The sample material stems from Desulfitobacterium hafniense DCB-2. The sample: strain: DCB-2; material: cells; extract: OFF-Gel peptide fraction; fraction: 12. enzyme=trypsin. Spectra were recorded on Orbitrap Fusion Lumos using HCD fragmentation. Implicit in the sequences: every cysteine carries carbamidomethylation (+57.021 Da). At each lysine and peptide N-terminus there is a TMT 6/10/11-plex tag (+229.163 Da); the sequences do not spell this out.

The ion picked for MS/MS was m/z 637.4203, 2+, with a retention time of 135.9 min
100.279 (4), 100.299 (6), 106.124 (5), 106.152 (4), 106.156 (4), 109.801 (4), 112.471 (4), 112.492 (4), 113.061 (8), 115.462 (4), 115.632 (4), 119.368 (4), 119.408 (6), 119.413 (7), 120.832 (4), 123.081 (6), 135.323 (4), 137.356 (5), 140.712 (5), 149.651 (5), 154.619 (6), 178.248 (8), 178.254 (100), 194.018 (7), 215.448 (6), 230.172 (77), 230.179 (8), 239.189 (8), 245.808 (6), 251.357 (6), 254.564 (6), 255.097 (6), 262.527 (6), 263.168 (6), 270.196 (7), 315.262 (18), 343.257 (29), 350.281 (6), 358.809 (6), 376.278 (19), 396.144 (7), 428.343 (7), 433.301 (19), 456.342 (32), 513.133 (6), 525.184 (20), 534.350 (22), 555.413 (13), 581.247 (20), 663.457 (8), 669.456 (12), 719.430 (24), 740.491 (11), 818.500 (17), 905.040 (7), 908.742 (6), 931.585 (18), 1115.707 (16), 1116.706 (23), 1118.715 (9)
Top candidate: ILVNATGK
Match probability: 99%
Mods: only the fixed ones; Formula: C52[13C]8H106N12[15N]2O15; Calculated monoisotopic mass: 1272.8171 Da; Cleavages seen: 7 of 7; Observed mass: 1272.826 Da; Stretches of unproven order: none
Identified fragments: whole tag at 230.172, b2 at 456.342, b1 at 343.257, y5 at 719.430, y3 at 534.350, y2 at 433.301, y1 at 376.278, a1 at 315.262, y7 at 931.585, y6 at 818.500, b3 at 555.413, b4 at 669.456, b5 at 740.491, a2 at 428.343